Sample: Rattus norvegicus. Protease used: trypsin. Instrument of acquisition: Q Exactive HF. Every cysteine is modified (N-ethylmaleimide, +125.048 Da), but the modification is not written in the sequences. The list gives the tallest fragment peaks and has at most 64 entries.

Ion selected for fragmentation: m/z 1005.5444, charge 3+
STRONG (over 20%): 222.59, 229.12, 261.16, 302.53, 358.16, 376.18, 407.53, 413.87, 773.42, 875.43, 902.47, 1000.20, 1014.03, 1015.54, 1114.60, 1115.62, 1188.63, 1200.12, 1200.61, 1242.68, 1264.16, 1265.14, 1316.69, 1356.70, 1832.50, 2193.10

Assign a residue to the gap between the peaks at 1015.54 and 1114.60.
Measured gap 99.06 versus residue mass 99.07: a match to valine (V).

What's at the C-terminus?
K, lysine.

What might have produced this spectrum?
DLFLKEEISLLEDLNQVIENRLENK (prob. 0.99)

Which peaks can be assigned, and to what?
y(2) = 261.16; y(6) = 773.42; y(7) = 902.47; y(8) = 1015.54; y(9) = 1114.60; y(10) = 1242.68; y(11) = 1356.70; y(17)++ = 1014.03; b(2) = 229.12; b(3) = 376.18; b(7) = 875.43; b(10) = 1188.63

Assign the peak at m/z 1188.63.
The peak at m/z 1188.63 belongs to b(10), i.e. the first 10 residues (DLFLKEEISL), charge 1+.